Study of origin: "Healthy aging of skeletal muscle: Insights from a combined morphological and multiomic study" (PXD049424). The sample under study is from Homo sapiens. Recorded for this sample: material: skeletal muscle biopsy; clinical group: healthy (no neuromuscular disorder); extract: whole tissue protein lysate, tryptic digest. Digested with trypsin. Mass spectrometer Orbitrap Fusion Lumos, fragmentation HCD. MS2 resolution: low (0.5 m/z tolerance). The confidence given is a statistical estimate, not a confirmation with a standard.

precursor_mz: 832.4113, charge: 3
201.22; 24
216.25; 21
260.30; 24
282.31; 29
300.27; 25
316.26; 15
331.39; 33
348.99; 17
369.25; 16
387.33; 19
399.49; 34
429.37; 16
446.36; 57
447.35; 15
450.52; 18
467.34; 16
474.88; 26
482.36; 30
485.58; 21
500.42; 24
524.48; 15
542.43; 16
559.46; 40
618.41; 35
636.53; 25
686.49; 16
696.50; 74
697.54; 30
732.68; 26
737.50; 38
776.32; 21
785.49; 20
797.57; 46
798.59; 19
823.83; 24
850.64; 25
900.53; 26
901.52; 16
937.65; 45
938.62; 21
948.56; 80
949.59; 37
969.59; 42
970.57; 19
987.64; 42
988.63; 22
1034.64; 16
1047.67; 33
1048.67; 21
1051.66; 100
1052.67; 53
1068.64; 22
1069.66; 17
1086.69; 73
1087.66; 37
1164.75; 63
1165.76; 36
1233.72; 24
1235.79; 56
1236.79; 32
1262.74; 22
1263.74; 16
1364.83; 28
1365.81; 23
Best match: KVNAEGSVDSVFSQVC[+47.9847]THLDALK
Estimated probability: 90%
Modifications: trioxidation on C16; Molecular formula: C105H171N29O39S; Monoisotopic mass: 2494.2010 Da; Precursor error: +4.4 ppm; Share of listed intensity explained: 49%; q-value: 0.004; From protein: Adenylate kinase isoenzyme 1 (AK1, P00568); Position in protein: 172-194; Organism: Homo sapiens; Neutral mass: 2494.212 Da
Fragment assignments:
- 260.30: y2
- 331.39: y3
- 446.36: y4
- 559.46: y5
- 696.50: y6
- 348.99: y6 2+
- 797.57: y7
- 399.49: y7 2+
- 948.56: y8
- 474.88: y8 2+
- 1047.67: y9
- 1262.74: y11
- 542.43: b5
- 300.27: b6 2+
- 686.49: b7
- 785.49: b8
- 987.64: b10
- 1086.69: b11
- 1233.72: b12
- 429.37: y4-NH3
- 524.48: y9 2+ or b5-H2O
- 900.53: b9 or b17 2+
- 1068.64: b11-H2O or y20-H2O 2+
- 447.35: y4 isotope
- 697.54: y6 isotope
- 949.59: y8 isotope
- 988.63: b10 isotope
- 1048.67: y9 isotope
- 1087.66: b11 isotope
- 1263.74: y11 isotope